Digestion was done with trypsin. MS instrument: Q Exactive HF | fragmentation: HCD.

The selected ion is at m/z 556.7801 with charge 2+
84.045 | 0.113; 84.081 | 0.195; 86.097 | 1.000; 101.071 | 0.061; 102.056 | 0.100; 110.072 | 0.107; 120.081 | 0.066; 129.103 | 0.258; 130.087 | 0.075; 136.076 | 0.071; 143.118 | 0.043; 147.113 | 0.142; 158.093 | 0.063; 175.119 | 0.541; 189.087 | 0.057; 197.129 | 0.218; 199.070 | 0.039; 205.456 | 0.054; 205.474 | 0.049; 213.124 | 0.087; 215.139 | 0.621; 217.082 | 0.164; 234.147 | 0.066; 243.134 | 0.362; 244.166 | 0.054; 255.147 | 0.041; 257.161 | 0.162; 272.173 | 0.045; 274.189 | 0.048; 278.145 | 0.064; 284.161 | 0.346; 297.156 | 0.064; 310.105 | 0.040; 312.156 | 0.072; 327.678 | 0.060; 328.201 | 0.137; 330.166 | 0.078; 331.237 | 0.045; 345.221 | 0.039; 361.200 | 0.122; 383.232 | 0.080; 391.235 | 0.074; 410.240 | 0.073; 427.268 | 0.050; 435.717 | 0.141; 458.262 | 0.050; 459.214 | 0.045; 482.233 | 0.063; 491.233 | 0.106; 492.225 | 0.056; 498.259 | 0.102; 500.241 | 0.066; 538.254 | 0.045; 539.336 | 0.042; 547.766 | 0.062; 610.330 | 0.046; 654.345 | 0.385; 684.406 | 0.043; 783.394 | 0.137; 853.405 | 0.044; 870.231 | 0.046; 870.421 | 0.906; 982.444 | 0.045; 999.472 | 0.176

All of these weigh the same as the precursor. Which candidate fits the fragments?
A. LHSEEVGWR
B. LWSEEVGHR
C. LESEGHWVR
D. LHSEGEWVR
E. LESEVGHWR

The peptide is LESEVGHWR (E). Matched b and y ions per candidate: 4 for A, 3 for B, 12 for C, 4 for D and 14 for E.

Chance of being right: 99%
Annotation:
m/z 84.045: imm E-H2O
m/z 86.097: imm L/I
m/z 102.056: imm E
m/z 110.072: imm H
m/z 158.093: y1-NH3
m/z 175.119: y1
m/z 189.087: int ES-CO
m/z 199.070: int ES-H2O
m/z 215.139: a2
m/z 217.082: int ES
m/z 243.134: b2
m/z 278.145: y4²⁺
m/z 312.156: b3-H2O
m/z 327.678: y5²⁺
m/z 330.166: b3
m/z 361.200: y2
m/z 435.717: y7²⁺
m/z 459.214: b4
m/z 491.233: y8-H2O²⁺
m/z 498.259: y3
m/z 500.241: y8²⁺
m/z 538.254: y4-NH3
m/z 547.766: p-H2O²⁺
m/z 654.345: y5
m/z 783.394: y6
m/z 853.405: y7-NH3
m/z 870.421: y7
m/z 982.444: y8-NH3
m/z 999.472: y8